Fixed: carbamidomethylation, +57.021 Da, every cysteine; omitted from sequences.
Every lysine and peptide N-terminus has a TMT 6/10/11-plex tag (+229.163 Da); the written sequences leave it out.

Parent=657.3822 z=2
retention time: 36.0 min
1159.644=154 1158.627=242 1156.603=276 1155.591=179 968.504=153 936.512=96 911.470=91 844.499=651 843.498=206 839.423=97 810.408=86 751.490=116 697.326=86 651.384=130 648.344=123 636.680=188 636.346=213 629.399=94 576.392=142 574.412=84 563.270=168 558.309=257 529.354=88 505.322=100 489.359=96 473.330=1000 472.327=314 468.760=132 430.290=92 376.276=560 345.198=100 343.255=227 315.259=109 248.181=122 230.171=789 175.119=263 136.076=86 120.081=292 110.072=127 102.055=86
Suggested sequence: MSDIYVK
Match confidence: 0.90
Chemical formula: C54[13C]8H102N10[15N]2O16S
Calculated mass: 1312.7467 Da
Precursor error: +2.4 ppm
Explained intensity: 24%
Backbone bonds with an ion: 3 of 6
Observed mass: 1312.750 Da
Order not shown by the fragments: M1-D3, I4-Y5
Interpreted peaks: tag ion 230.17, y(1) 376.28, b(3) 563.27, y(6)-NH3++ 468.76, y(4) 751.49, b(5) 839.42, y(6)-NH3 936.51, imm Y 136.08

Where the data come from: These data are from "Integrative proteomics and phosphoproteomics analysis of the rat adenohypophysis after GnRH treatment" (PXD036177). The sample originates from Rattus norvegicus. Sample conditions: material: adenohypophysis; multiplexed conditions: negative control and GnRH (gonadorelin) treated. The peptides result from digestion with trypsin. Acquired on Q Exactive HF with HCD.